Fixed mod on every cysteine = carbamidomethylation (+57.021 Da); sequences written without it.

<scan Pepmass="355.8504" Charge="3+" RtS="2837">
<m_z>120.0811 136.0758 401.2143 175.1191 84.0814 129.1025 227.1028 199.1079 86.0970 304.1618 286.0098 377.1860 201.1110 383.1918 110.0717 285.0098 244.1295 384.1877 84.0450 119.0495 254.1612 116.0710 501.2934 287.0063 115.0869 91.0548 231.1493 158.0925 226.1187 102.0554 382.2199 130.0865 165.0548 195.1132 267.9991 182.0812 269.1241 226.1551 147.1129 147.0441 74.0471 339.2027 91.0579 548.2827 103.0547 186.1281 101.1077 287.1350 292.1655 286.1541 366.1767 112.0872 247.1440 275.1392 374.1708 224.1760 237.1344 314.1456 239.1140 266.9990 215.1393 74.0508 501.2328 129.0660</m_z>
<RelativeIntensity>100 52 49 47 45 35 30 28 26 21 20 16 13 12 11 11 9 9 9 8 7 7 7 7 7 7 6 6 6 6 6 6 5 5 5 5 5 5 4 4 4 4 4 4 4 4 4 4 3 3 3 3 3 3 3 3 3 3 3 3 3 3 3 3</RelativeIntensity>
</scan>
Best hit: YKPEFPER
Match confidence: very high
Modifications: none
Molecular formula: C50H72N12O14
Calculated mass: 1064.5291 Da
Neutral mass: 1064.529 Da
Cleavage: one end was not made by the enzyme
Residues whose order the peaks leave open: Y1-K2
Assigned peaks:
- y1, 175.1191
- y2, 304.1618
- y3, 401.2143
- y3++, 201.1110
- y4, 548.2827
- b2, 292.1655
- b3++, 195.1132
- y1-NH3, 158.0925
- y2-H2O, 286.1541
- y2-NH3, 287.1350
- y3-NH3, 384.1877
- b2-NH3, 275.1392
- b4-NH3, 501.2328
- internal PE-CO, 199.1079
- internal KP, 226.1551
- internal PE, 227.1028
- internal PEF, 374.1708
- imm. E-H2O, 84.0450
- imm. K-NH3, 84.0814
- imm. K, 101.1077
- imm. E, 102.0554
- imm. R-NH3, 112.0872
- imm. F, 120.0811
- imm. Y, 136.0758

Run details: Biological source: Staphylococcus aureus. Sample details: strain: SA191REV (sequence type 239); material: cells; medium: LB. The digesting enzyme was trypsin. Acquired on Q Exactive HF.